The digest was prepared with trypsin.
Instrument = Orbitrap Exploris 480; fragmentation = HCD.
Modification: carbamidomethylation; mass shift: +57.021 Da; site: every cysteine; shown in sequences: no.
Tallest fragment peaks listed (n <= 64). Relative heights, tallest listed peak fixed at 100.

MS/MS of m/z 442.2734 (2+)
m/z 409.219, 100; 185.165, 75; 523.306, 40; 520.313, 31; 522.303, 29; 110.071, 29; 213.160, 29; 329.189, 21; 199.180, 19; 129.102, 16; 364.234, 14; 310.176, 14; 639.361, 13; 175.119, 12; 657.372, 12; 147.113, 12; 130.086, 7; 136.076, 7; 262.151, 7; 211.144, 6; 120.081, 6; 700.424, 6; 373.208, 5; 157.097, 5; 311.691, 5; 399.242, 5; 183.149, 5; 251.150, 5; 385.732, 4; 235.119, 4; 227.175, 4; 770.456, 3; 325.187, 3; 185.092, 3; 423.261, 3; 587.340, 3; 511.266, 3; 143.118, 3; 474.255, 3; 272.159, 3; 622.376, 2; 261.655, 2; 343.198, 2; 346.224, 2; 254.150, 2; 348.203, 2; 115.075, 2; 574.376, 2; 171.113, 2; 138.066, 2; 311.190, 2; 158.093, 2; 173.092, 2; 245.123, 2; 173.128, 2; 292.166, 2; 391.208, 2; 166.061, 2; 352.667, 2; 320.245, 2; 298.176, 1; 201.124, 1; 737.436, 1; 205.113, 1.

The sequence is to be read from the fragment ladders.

Converting the precursor at m/z 442.2734 (2+) to neutral mass gives 882.532 Da.

From the C-terminus, the y series, with water plus one proton (19.018) as its origin:
y1 147.113: +128.095 = K
y2 310.176: +163.063 = Y
y3 423.261: +113.085 = L/I
y4 520.313: +97.052 = P
y5 657.372: +137.059 = H
y6 770.456: +113.084 = L/I
What remains between the final y ion and the whole peptide (MH+)? 113.08 = L/I

b-ion series, N-terminus onward, starting at 1.007 (a proton):
b2 227.175: +226.168 = possibly L/I + L/I
b3 364.234: +137.059 = H
b5 574.376: +210.142 = a mass that would fit L/I + P
b6 737.436: +163.060 = Y
Delta (MH+ - H2O - last b): 128.09 = K

The spectrum matches LLHPIYK, whose calculated mass is 882.533 Da. These steps cannot tell L from I.

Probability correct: 0.99
Annotated peaks:
  110.071 imm. H
  129.102 y1-H2O
  130.086 y1-NH3
  136.076 imm. Y
  147.113 y1
  199.180 a2
  227.175 b2
  292.166 y2-H2O
  310.176 y2
  329.189 y5++
  346.224 b3-H2O
  348.203 internal LHP
  364.234 b3
  385.732 y6++
  423.261 y3
  511.266 internal HPIY
  520.313 y4
  574.376 b5
  657.372 y5
  737.436 b6
  770.456 y6